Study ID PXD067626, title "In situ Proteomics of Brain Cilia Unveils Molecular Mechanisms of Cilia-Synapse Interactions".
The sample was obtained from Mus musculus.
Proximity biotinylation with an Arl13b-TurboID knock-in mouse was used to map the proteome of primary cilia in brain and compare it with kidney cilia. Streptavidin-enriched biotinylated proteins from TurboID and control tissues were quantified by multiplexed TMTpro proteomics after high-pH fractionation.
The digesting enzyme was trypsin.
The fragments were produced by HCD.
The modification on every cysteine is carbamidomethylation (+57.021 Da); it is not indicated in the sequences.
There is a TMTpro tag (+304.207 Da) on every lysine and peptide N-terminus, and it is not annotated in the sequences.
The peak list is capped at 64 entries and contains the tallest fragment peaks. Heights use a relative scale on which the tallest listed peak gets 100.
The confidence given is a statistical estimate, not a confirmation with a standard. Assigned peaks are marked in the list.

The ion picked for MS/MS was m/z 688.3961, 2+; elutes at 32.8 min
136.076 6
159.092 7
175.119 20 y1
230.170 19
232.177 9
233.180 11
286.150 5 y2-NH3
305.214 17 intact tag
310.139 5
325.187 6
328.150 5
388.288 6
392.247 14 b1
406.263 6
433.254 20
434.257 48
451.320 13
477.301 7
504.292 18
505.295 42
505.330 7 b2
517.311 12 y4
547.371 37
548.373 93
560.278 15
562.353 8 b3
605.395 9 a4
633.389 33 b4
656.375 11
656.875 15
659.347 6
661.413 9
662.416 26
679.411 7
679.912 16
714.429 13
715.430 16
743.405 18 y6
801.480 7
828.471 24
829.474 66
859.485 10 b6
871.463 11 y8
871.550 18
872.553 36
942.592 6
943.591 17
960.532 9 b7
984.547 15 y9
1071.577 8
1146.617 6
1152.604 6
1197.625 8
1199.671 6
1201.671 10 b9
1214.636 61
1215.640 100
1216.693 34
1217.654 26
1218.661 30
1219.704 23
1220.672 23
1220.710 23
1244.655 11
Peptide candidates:
* SLGAPETLQR, probability 0.90
Modifications: only the fixed ones | Elemental formula: C53[13C]7H103N15[15N]2O19 | Monoisotopic mass: 1374.7792 Da | Error: -1.1 ppm | Bonds covered: 7 of 9